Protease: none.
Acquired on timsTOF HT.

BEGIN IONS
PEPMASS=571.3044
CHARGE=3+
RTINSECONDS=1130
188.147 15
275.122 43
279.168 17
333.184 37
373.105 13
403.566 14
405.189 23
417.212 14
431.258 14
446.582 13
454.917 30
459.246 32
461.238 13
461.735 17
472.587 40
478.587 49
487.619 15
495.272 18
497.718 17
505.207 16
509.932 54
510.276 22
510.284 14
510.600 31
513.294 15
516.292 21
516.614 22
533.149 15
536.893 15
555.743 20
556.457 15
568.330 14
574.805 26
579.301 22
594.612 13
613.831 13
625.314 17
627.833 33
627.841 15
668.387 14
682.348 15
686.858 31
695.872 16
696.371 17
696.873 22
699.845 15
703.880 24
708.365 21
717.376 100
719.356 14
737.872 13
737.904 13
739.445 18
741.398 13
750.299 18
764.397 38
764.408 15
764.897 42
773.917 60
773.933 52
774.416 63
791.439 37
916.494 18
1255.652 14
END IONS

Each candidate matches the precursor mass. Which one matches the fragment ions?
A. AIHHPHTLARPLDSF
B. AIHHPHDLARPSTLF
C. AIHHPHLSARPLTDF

B

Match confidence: 99%
Peak identities: {"y2": 279.168, "b4": 459.246, "b8^2": 461.238, "y13^3": 509.932, "y9^2": 510.276, "b10^2": 574.805, "y12-H2O^2": 686.858, "y12^2": 695.872, "y12^2+i": 696.371, "y12^2+2i": 696.873, "b13-H2O^2": 708.365, "b13^2": 717.376, "y13^2": 764.397, "b14-H2O^2": 764.897, "b14^2": 773.917, "y7-NH3": 774.416, "y7": 791.439}